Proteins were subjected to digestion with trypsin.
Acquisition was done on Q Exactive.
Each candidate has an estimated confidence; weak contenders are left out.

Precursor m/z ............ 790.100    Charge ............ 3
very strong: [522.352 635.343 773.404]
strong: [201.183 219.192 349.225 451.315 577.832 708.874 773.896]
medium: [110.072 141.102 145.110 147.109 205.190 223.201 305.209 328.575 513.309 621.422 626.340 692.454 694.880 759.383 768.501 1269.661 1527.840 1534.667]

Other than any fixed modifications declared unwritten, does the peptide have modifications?
Yes. Modification(s): an iTRAQ 8-plex tag on the N-terminus and an iTRAQ 8-plex tag on K15.

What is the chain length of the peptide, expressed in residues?
The peptide is 15 residues long.

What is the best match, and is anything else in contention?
{"(itraq8)-RVHVTQEDFEMAVAK(itraq8)": "99%"}

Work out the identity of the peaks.
635.343 b(8)++; 522.352 y(2); 773.404 b(10)++; 708.874 b(9)++; 577.832 b(7)++; 451.315 y(1); 349.225 b(3)++; 621.422 y(3); 692.454 y(4); 513.309 b(6)++; 626.340 b(8)-H2O++; 110.072 Imm-H; 1269.661 b(8); 305.209 intact tag

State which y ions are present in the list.
y1, y2, y3 and y4.

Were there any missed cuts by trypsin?
Missed cleavages: 1; C-terminal to R1.